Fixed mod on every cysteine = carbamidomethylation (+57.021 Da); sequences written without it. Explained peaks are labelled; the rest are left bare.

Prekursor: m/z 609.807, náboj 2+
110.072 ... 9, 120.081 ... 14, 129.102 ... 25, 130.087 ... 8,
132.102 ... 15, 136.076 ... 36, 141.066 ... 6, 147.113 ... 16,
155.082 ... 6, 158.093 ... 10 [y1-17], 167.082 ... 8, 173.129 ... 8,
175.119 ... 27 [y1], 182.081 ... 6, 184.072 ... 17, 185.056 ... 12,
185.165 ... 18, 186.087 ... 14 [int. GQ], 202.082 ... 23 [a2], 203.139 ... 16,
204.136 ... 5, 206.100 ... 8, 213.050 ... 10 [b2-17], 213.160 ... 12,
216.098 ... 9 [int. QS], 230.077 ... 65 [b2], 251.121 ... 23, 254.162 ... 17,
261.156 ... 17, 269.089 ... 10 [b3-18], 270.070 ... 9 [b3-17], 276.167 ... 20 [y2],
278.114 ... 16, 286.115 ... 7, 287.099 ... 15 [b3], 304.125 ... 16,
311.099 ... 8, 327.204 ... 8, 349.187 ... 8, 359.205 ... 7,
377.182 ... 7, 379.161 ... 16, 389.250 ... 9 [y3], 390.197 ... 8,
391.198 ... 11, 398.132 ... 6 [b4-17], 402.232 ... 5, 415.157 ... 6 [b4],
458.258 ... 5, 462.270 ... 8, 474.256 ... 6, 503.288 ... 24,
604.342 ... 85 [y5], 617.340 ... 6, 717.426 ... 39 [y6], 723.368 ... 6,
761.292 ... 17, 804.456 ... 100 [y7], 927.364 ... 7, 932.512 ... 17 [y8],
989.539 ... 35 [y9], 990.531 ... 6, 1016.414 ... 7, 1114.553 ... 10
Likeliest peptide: NDGQSITNITR (prob. 99%)
Mods: none
Chemical formula: C48H83N17O20
Calculated mass: 1217.6000 Da
Intensity explained: 49%
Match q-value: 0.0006
Protein: RNA helicase Mov10l1 (Mov10l1, Q99MV5)
Residues: 622-632
Organism: Mus musculus
Observed mass: 1217.599 Da

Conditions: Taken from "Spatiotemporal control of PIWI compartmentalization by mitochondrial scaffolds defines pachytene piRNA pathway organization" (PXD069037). Organism of origin: Mus musculus. Testis lysates immunoprecipitated with anti-ASZ1 or rabbit IgG on Protein A agarose; SDS elution, SP3 trypsin digestion; C18 PepMap 35-min gradient; Q Exactive HF-X, top-10 HCD DDA. Conditions of this sample: material: testis; genotype: wild type; time: adult; extract: immunoprecipitate. Peptides were generated by digestion with trypsin. Note that fragments of known charge are reported as if singly charged.